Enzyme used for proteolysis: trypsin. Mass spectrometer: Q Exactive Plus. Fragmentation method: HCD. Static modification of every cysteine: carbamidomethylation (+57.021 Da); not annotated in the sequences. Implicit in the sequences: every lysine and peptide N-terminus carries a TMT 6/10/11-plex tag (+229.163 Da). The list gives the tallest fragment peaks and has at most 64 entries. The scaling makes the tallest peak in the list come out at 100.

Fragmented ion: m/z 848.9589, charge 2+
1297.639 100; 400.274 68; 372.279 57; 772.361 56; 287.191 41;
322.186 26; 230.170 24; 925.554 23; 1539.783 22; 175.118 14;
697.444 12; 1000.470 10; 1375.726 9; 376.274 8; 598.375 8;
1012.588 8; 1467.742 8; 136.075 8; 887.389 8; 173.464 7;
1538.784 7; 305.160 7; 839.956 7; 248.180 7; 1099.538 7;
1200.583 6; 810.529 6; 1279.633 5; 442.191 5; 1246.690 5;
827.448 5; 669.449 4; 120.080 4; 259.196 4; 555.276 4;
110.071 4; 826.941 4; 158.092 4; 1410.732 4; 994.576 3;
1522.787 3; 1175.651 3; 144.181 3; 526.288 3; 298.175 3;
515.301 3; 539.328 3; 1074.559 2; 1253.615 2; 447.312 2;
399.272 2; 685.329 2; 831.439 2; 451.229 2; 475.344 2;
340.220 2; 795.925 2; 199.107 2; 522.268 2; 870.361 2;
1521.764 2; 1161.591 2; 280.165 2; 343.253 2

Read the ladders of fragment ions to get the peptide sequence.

At charge 2+, a precursor m/z of 848.9589 gives a neutral mass of 1695.903 Da.

y-ion series, C-terminus onward, starting at 19.018 (water plus a proton):
y1 175.118: +156.100 = R
y2 322.186: +147.068 = F
y3 451.229: +129.043 = E
y4 522.268: +71.039 = A
y5 685.329: +163.061 = Y
y6 772.361: +87.032 = S
y7 887.389: +115.028 = D
y8 1000.470: +113.081 = L/I
y9 1099.538: +99.068 = V
y10 1200.583: +101.045 = T
y11 1297.639: +97.056 = P
y12 1410.732: +113.093 = L/I
Taking the last y ion from MH+ leaves 286.18 = G with the terminal +229.16

Take a proton (1.007) as the start and read the b series from the N-terminus:
b1 287.191: +286.184 = G with the terminal +229.16
b2 400.274: +113.083 = L/I
b4 598.375: +198.101 = a gap that fits P + T (order open)
b5 697.444: +99.069 = V
b6 810.529: +113.085 = L/I
b7 925.554: +115.025 = D
b8 1012.588: +87.034 = S
b9 1175.651: +163.063 = Y
b10 1246.690: +71.039 = A
b11 1375.726: +129.036 = E
b12 1522.787: +147.061 = F
Remaining mass between the last b ion and MH+ - H2O: 156.11 = R

Result: GIPTVIDSYAEFR, 1695.903 Da (calculated). Note that the steps do not separate L from I.

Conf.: 99%
Matched peaks:
ion	m/z
y1	175.12
y2	322.19
y3	451.23
y4	522.27
y5	685.33
y6	772.36
y7	887.39
y8	1000.47
y9	1099.54
y10	1200.58
y11	1297.64
y12	1410.73
b1	287.19
b2	400.27
b4	598.38
b5	697.44
b6	810.53
b7	925.55
b8	1012.59
b9	1175.65
b10	1246.69
b11	1375.73
b12	1522.79
y1-NH3	158.09
y2-NH3	305.16
y7-NH3	870.36
y11-H2O	1279.63
b8-H2O	994.58
a1	259.20
a2	372.28
a5	669.45
precursor-H2O^2	839.96
internal PT	199.11
internal PTV-H2O	280.17
internal PTV	298.18
internal PTVID	526.29
immonium F	120.08
immonium Y	136.08
cleaved tag	230.17